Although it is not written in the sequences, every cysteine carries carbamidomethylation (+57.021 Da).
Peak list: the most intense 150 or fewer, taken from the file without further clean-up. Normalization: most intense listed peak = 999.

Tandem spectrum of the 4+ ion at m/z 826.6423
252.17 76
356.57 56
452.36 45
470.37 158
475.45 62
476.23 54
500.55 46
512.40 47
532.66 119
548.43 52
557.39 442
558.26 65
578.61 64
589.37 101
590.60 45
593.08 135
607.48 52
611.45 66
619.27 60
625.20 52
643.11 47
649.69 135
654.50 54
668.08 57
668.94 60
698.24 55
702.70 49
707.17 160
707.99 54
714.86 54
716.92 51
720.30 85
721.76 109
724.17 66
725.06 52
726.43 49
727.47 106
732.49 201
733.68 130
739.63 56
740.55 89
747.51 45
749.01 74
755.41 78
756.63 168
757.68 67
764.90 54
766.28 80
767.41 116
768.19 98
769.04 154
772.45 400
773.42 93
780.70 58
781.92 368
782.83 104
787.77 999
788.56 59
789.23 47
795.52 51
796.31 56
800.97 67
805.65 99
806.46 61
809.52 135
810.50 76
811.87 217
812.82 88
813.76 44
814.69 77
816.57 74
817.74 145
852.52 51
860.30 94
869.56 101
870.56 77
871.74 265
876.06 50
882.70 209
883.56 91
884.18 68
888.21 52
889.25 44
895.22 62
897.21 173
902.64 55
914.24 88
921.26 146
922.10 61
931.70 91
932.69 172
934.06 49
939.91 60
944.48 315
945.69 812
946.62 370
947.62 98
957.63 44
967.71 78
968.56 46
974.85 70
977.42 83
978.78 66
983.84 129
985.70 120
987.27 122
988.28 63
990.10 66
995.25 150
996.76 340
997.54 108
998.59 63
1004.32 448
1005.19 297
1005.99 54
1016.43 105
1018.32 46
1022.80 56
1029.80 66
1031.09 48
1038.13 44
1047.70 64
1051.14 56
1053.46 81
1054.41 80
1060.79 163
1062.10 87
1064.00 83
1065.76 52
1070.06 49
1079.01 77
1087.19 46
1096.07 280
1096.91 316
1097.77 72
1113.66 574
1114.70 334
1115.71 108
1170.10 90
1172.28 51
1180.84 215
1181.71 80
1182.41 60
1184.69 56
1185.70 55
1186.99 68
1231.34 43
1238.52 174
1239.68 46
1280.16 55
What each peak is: 654.50 -> y5, 755.41 -> y6, 869.56 -> y7, 1016.43 -> y8, 1113.66 -> y9, 557.39 -> y9++, 1184.69 -> y10, 593.08 -> y10++, 756.63 -> y13++, 871.74 -> y15++, 921.26 -> y16++, 985.70 -> y17++, 1064.00 -> y19++, 1180.84 -> y21++, 787.77 -> y21+++, 1238.52 -> y22++, 945.69 -> y25+++, 470.37 -> b4, 944.48 -> b8, 732.49 -> b13++, 781.92 -> b14++, 897.21 -> b16++, 1004.32 -> b18++, 1060.79 -> b19++, 1096.07 -> b20++, 1114.70 -> y9 13C
First choice: FAHNPYVDPDGVEVTEVDIAPFNTHEQIK and a sodium ion in place of a proton (+21.982 Da), position not fixed by the fragments (0.90)
Protein's organism: Trypanosoma brucei
Precursor neutral mass: 3302.540 Da

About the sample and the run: The sample was sourced from Trypanosoma brucei brucei TREU927. Sample details: strain: TREU927; material: affinity-purified mitoribosomal small subunit assembly intermediate. The proteins underwent trypsin digestion. The instrument was LTQ Orbitrap Elite. Fragment tolerance: 0.5 m/z.